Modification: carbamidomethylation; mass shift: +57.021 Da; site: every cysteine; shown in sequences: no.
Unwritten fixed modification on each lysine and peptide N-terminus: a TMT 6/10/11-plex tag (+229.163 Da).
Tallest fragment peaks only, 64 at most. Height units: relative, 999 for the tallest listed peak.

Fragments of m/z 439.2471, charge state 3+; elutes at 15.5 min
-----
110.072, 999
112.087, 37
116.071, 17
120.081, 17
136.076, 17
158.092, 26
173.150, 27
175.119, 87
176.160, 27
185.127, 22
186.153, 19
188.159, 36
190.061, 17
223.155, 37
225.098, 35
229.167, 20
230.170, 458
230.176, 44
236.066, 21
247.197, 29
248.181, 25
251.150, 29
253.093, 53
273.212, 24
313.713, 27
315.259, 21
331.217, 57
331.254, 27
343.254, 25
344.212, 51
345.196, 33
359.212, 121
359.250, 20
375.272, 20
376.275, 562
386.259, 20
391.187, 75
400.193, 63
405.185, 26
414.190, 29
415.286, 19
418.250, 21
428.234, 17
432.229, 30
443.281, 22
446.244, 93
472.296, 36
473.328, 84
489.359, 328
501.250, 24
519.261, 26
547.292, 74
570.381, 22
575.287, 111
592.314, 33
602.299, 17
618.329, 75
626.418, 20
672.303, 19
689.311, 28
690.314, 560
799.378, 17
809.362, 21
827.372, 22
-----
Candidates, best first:
1) ESEDHLK: 0.99
PTMs: only the fixed ones
Molecular formula: C51[13C]8H96N12[15N]2O19
Calculated mass: 1314.7185 Da
Mass error: +0.7 ppm
Bonds covered: 6 of 6
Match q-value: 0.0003
Observed mass: 1314.719 Da
Order not fixed by the main ion series: none
Assignments:
* 376.275 = y(1)
* 489.359 = y(2)
* 626.418 = y(3)
* 313.713 = y(3)++
* 359.212 = b(1)
* 446.244 = b(2)
* 575.287 = b(3)
* 690.314 = b(4)
* 827.372 = b(5)
* 414.190 = b(5)++
* 359.250 = y(1)-NH3
* 428.234 = b(2)-H2O
* 672.303 = b(4)-H2O
* 809.362 = b(5)-H2O
* 405.185 = b(5)-H2O++
* 331.217 = a(1)
* 418.250 = a(2)
* 547.292 = a(3)
* 799.378 = a(5)
* 223.155 = int. HL-CO
* 225.098 = int. DH-CO
* 251.150 = int. HL
* 253.093 = int. DH
* 110.072 = immonium H
* 230.170 = tag ion

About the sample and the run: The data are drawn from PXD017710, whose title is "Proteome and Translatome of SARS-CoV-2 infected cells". Sample organism: Homo sapiens. The sample: run type: fraction series; material: cells; fraction: 3. Cleaved with trypsin. MS2 spectra: HCD, acquired on Q Exactive HF.